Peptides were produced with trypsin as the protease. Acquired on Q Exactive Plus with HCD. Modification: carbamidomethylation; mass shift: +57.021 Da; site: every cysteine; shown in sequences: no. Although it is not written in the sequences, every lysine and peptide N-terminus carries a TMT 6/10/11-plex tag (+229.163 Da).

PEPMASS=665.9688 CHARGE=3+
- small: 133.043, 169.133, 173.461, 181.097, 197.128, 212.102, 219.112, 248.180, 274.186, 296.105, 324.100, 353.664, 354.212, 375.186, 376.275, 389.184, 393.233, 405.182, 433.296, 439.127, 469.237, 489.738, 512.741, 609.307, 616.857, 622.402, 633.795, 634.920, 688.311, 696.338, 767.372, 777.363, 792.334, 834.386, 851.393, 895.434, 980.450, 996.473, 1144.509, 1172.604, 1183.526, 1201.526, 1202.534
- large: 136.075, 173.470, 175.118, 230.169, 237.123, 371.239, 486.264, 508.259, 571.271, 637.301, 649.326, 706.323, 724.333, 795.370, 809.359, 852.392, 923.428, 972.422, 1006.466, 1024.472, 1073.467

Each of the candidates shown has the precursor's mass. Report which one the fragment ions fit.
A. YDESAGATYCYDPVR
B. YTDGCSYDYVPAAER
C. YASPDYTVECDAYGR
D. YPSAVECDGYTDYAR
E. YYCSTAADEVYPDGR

It is A, YDESAGATYCYDPVR. b and y ions matched to peaks: 19 for A, 3 for B, 2 for C, 2 for D and 2 for E.

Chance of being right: 99%
Peak assignments: 133.04 immonium C(cam) | 136.08 immonium Y | 169.13 int PV-CO | 175.12 y1 | 197.13 int PV | 230.17 whole tag | 274.19 y2 | 296.11 int YC-CO | 324.10 int YC | 354.21 y3-NH3 | 371.24 y3 | 393.23 b1 | 405.18 y6 2+ | 439.13 int CYD | 469.24 y4-NH3 | 486.26 y4 | 508.26 b2 | 609.31 a3 | 637.30 b3 | 649.33 y5 | 696.34 a4 | 706.32 b4-H2O | 724.33 b4 | 767.37 a5 | 777.36 b5-H2O | 792.33 y6-NH3 | 795.37 b5 | 809.36 y6 | 834.39 b6-H2O | 852.39 b6 | 895.43 a7 | 923.43 b7 | 972.42 y7 | 996.47 a8 | 1006.47 b8-H2O | 1024.47 b8 | 1073.47 y8 | 1144.51 y9 | 1183.53 y10-H2O | 1201.53 y10 | 1202.53 y10 isotope